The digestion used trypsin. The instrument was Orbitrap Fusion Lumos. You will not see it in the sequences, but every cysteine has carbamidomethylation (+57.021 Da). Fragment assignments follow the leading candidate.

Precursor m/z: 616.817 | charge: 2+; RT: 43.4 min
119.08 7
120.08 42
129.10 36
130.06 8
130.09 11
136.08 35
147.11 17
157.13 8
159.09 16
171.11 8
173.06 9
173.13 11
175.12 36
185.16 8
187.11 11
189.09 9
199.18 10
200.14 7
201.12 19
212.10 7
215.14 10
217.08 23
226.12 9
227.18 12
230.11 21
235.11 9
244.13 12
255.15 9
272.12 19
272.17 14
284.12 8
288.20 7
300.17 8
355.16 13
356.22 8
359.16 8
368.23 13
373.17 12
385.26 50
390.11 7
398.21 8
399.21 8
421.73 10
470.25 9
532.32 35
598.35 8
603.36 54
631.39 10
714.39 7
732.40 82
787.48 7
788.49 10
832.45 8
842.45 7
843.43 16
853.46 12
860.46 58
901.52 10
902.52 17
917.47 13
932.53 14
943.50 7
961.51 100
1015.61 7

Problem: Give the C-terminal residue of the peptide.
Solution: Arginine [R].

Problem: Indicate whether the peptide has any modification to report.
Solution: No, none to report.

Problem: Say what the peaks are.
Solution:
m/z 175.12: y1 +R
m/z 288.20: y2 +L
m/z 385.26: y3 +P
m/z 532.32: y4 +F
m/z 603.36: y5 +A
m/z 732.40: y6 +E
m/z 860.46: y7 +Q
m/z 961.51: y8 +T
m/z 173.06: b2 +DG
m/z 272.12: b3 +V
m/z 373.17: b4 +T
m/z 368.23: y3-NH3
m/z 714.39: y6-H2O
m/z 842.45: y7-H2O
m/z 843.43: y7-NH3
m/z 421.73: y7-H2O++
m/z 943.50: y8-H2O
m/z 355.16: b4-H2O
m/z 244.13: a3
m/z 173.13: int. VT-CO
m/z 201.12: int. VT
m/z 212.10: int. TQ-H2O
m/z 230.11: int. TQ
m/z 359.16: int. TQE
m/z 120.08: Imm-F

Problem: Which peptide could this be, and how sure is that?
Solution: DGVTQEAFPLR
Confidence in the match: 99%

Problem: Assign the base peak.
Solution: At m/z 961.51: y8, corresponding to the last 8 residues (TQEAFPLR), charge 1+.

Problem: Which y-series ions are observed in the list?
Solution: y1, y2, y3, y4, y5, y6, y7 and y8.

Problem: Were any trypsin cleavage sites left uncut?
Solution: Zero.